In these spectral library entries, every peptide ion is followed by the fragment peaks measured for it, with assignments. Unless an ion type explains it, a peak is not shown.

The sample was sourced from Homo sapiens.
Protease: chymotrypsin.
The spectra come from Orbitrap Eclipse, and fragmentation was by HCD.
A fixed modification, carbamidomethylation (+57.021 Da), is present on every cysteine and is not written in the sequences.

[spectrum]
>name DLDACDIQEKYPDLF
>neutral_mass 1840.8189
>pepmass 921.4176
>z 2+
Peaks
pic 120.080 intensité 13 imm F
pic 133.043 intensité 10 imm C(cam)
pic 136.075 intensité 16 imm Y
pic 166.086 intensité 14 y1
pic 201.123 intensité 100 a2
pic 211.109 intensité 7 b2-18
pic 229.118 intensité 68 b2
pic 279.170 intensité 24 y2
pic 326.171 intensité 44 int PDL
pic 344.145 intensité 86 b3
pic 347.102 intensité 25 int DAC
pic 357.176 intensité 9 int DIQ
pic 368.194 intensité 10 int QEK-18
pic 371.192 intensité 7 int IQE
pic 376.150 intensité 11 int YPD
pic 386.204 intensité 10 int QEK
pic 389.150 intensité 10 int CDI
pic 415.182 intensité 31 b4
pic 462.127 intensité 24 int DACD
pic 473.238 intensité 7 y4-18
pic 491.251 intensité 57 y4
pic 517.208 intensité 10 int CDIQ
pic 547.215 intensité 7 a5
pic 549.266 intensité 24 int QEKY
pic 575.216 intensité 21 b5
pic 654.315 intensité 20 y5
pic 672.234 intensité 10 b6-18
pic 690.241 intensité 30 b6
pic 782.404 intensité 25 y6
pic 803.326 intensité 15 b7
pic 911.452 intensité 15 y7
pic 1022.490 intensité 17 y8-17
pic 1039.498 intensité 8 y8
pic 1040.508 intensité 11 y8 isotope
pic 1060.424 intensité 10 b9
pic 1333.576 intensité 10 b11-18
pic 1334.578 intensité 12 b11-17
pic 1351.580 intensité 28 b11
pic 1352.592 intensité 31 b11 isotope
pic 1427.639 intensité 7 y11
pic 1563.658 intensité 12 b13
Estimated confidence: 0.99

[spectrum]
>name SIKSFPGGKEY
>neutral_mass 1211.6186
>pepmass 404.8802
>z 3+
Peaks
pic 120.081 intensité 35 imm F
pic 136.076 intensité 30 imm Y
pic 173.129 intensité 100 a2
pic 182.081 intensité 15 y1
pic 183.113 intensité 6 b2-18
pic 201.124 intensité 20 b2
pic 212.103 intensité 8 int PGG
pic 220.109 intensité 7 y3^2
pic 243.146 intensité 24 int GGK
pic 293.115 intensité 15 y2-18
pic 297.157 intensité 7 int GKE-18
pic 311.209 intensité 5 b3-18
pic 315.170 intensité 7 int GKE
pic 325.662 intensité 22 y6^2
pic 329.217 intensité 7 b3
pic 340.200 intensité 20 int PGGK
pic 345.195 intensité 7 int KSF-18
pic 363.204 intensité 8 int KSF
pic 372.190 intensité 40 int GGKE
pic 398.243 intensité 15 b4-18
pic 416.253 intensité 16 b4
pic 439.221 intensité 7 y3
pic 469.244 intensité 13 int PGGKE
pic 496.245 intensité 11 y4
pic 535.256 intensité 6 y5-18
pic 545.313 intensité 15 b5-18
pic 553.267 intensité 36 y5
pic 563.324 intensité 11 b5
pic 650.320 intensité 23 y6
Estimated confidence: 0.99

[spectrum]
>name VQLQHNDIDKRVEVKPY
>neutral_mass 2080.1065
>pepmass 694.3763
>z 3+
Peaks
pic 136.075 intensité 29 imm Y
pic 182.080 intensité 8 y1
pic 200.139 intensité 21 a2
pic 211.107 intensité 13 b2-17
pic 228.134 intensité 72 b2
pic 279.134 intensité 100 y2
pic 341.218 intensité 12 b3
pic 343.161 intensité 26 int NDI
pic 407.231 intensité 5 y3
pic 509.807 intensité 30 y8^2
pic 606.340 intensité 5 b5
pic 661.354 intensité 5 y16^3
pic 665.342 intensité 6 b11-18^2
pic 788.425 intensité 22 b13^2
pic 806.926 intensité 14 y13^2
pic 835.422 intensité 7 b7
pic 837.952 intensité 10 b14^2
pic 862.452 intensité 9 y14-17^2
pic 893.488 intensité 7 b15-17^2
pic 901.998 intensité 30 b15^2
pic 927.495 intensité 17 y15^2
pic 1018.601 intensité 7 y8
pic 1063.521 intensité 20 b9
pic 1575.850 intensité 8 b13
Estimated confidence: 0.99

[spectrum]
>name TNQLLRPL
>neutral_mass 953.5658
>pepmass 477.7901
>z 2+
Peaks
pic 132.102 intensité 33 y1
pic 188.103 intensité 11 a2
pic 198.087 intensité 8 b2-18
pic 199.071 intensité 15 b2-17
pic 216.098 intensité 48 b2
pic 229.155 intensité 51 y2
pic 327.129 intensité 13 b3-17
pic 344.157 intensité 21 b3
pic 385.256 intensité 48 y3
pic 498.340 intensité 100 y4
pic 611.425 intensité 73 y5
pic 722.460 intensité 24 y6-17
pic 739.483 intensité 89 y6
pic 853.529 intensité 11 y7
Estimated confidence: 0.99

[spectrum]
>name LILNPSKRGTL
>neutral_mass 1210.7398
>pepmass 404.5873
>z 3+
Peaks
pic 132.102 intensité 20 y1
pic 199.180 intensité 62 a2
pic 215.139 intensité 29 y2-18
pic 227.176 intensité 20 b2
pic 379.730 intensité 51 y7^2
pic 436.752 intensité 15 y8^2
pic 574.365 intensité 9 y5
pic 661.398 intensité 24 y6
pic 741.430 intensité 8 y7-17
pic 758.451 intensité 100 y7
pic 855.469 intensité 9 y8-17
pic 872.494 intensité 26 y8
Estimated confidence: 0.99